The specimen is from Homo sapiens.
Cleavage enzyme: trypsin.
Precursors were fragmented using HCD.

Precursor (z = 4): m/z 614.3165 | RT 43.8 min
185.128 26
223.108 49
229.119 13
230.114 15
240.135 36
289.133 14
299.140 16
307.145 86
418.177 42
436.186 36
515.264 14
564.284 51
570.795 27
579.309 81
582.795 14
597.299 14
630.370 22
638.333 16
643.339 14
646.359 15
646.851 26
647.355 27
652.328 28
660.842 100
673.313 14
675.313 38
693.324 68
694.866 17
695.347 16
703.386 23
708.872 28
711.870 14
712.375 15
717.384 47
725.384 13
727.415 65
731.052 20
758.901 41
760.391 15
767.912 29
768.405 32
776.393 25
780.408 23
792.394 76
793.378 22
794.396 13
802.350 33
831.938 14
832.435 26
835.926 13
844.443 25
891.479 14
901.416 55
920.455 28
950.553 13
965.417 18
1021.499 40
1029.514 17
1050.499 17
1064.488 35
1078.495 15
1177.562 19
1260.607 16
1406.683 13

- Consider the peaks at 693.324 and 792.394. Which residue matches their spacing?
  Taking the difference yields 99.070, in agreement with valine (V), residue mass 99.068.

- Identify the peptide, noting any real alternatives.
  1. KKVENTRWDYLTQVEKEC(cam)K	99%

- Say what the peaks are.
  307.145,y2
436.186,y3
564.284,y4
693.324,y5
792.394,y6
920.455,y7
1021.499,y8
579.309,b9^2+
660.842,b10^2+
717.384,b11^2+
767.912,b12^2+
831.938,b13^2+
289.133,y2-H2O
418.177,y3-H2O
675.313,y5-H2O
570.795,b9-NH3^2+
652.328,b10-NH3^2+
708.872,b11-NH3^2+
758.901,b12-H2O^2+
229.119,int. VE
230.114,int. TQ
832.435,b13^2+ M+1

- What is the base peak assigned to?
  That's b10^2+ at m/z 660.842, in other words the first 10 residues (KKVENTRWDY), charge 2+.

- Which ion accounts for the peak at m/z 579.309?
  m/z 579.309 is identified as b9^2+, representing the first 9 residues (KKVENTRWD), charge 2+.

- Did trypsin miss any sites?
  No cut occurred after K1, K2, R7 and K16, so the count is 4.

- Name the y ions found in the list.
  y2, y3, y4, y5, y6, y7 and y8.